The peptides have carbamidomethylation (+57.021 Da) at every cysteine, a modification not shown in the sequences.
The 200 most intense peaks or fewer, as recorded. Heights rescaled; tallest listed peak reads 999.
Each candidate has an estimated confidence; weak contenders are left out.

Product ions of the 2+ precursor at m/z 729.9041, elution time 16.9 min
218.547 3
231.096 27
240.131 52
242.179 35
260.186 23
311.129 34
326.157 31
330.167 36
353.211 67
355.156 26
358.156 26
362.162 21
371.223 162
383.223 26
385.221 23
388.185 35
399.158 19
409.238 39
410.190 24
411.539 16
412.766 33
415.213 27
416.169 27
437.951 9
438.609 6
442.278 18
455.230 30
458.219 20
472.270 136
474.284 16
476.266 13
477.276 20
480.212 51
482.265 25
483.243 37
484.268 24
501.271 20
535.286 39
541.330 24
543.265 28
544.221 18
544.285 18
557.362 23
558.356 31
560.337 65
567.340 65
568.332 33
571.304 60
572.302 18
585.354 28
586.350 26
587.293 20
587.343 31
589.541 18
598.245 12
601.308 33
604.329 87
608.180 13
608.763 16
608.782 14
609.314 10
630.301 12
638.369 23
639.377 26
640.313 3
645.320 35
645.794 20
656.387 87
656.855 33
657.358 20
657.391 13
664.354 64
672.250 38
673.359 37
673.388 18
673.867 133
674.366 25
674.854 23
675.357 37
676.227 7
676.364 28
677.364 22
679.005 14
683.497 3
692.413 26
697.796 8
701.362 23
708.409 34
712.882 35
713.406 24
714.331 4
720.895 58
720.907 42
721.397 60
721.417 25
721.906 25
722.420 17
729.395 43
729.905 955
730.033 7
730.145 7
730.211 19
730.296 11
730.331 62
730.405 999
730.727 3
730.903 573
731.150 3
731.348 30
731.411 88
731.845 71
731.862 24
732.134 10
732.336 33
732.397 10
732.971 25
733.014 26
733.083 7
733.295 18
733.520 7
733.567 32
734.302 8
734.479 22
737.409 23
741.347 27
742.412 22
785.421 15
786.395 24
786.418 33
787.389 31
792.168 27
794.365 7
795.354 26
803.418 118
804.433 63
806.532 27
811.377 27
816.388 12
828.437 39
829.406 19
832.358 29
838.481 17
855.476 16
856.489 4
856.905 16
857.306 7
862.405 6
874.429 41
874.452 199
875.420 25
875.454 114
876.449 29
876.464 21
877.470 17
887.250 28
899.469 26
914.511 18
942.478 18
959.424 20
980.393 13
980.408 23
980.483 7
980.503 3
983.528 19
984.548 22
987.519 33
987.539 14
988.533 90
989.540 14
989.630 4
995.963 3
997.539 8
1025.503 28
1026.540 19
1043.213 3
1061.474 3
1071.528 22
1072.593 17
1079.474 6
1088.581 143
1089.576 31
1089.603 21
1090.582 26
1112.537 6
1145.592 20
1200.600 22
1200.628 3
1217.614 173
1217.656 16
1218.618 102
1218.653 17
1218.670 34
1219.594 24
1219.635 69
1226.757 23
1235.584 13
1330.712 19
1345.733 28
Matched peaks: 476.266 y4; 604.329 y5; 675.357 y6; 803.418 y7; 874.452 y8; 987.539 y9; 1088.581 y10; 1217.614 y11; 609.314 y11^2+; 1345.733 y12; 673.359 y12^2+; 242.179 b2; 371.223 b3; 472.270 b4; 585.354 b5; 656.387 b6; 855.476 b8; 983.528 b9; 656.855 b12^2+; 587.293 y5-NH3; 785.421 y7-H2O; 786.395 y7-NH3; 1200.600 y11-NH3; 664.354 y12-H2O^2+; 353.211 b3-H2O; 567.340 b5-H2O; 568.332 b5-NH3; 638.369 b6-H2O; 639.377 b6-NH3; 557.362 a5; 720.907 precursor-H2O^2+; 721.397 precursor-NH3^2+; 729.905 precursor^2+; 415.213 internal ETLA; 416.169 internal AQSE; 458.219 internal QSEL; 657.358 b12^2+ 13C; 657.391 b6 13C; 676.364 y6 13C; 677.364 y6 13C2; 875.454 y8 13C; 876.464 y8 13C2; 877.470 y8 13C3; 1089.576 y10 13C; 1090.582 y10 13C2; 1218.618 y11 13C
Hits: {"LKETLAQAQSELK": "firm"}
Chemical formula: C63H111N17O22
Monoisotopic mass: 1457.8090 Da
Mass error: -10.5 ppm
Matched intensity: 39%
Residues whose order the peaks leave open: S10-L12

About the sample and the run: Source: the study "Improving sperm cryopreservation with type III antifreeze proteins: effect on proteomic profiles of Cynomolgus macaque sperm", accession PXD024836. Sample details: organism: Macaca fascicularis; material: sperm. The protease used was trypsin. Instrument used: timsTOF Pro.